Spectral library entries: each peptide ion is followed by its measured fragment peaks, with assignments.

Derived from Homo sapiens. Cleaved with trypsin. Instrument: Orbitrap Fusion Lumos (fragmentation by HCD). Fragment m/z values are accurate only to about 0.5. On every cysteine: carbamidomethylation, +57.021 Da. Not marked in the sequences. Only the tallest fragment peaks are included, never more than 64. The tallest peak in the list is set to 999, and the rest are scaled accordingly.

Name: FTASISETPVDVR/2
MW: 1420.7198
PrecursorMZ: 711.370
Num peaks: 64
120.1 873
129.1 761
130.1 320
136.0 285
147.1 454
159.1 563
175.2 218 y1
176.2 225
185.1 230
187.1 230
212.1 212
213.2 245
221.1 258 a2
231.1 237 b2-H2O
233.1 299
235.1 350
237.1 999
249.1 226 b2
251.1 233
261.2 206
274.2 419 y2
334.2 307
370.2 258
389.1 370 y3
424.2 269
444.3 315
445.3 210
447.3 212
483.3 284
555.4 333
580.3 217
585.3 287 y5
587.5 312 y11^2
589.2 262 b6-H2O
596.0 220
598.4 585
599.4 301
623.9 207
663.5 237
668.3 260 y6-H2O
686.5 257 y6
693.3 206
703.2 248 parent-NH3^2
719.5 264
761.4 297
783.6 262
784.5 308
785.6 205
847.4 382
860.5 205
888.6 211
890.6 225
902.5 608 y8
903.4 399 y8 iso1
933.7 492
934.6 212
941.7 284
974.3 249
985.5 479
1102.6 207 y10
1147.7 329
1148.7 345 b11
1173.6 241 y11
1188.7 362
Probability correct: 0.99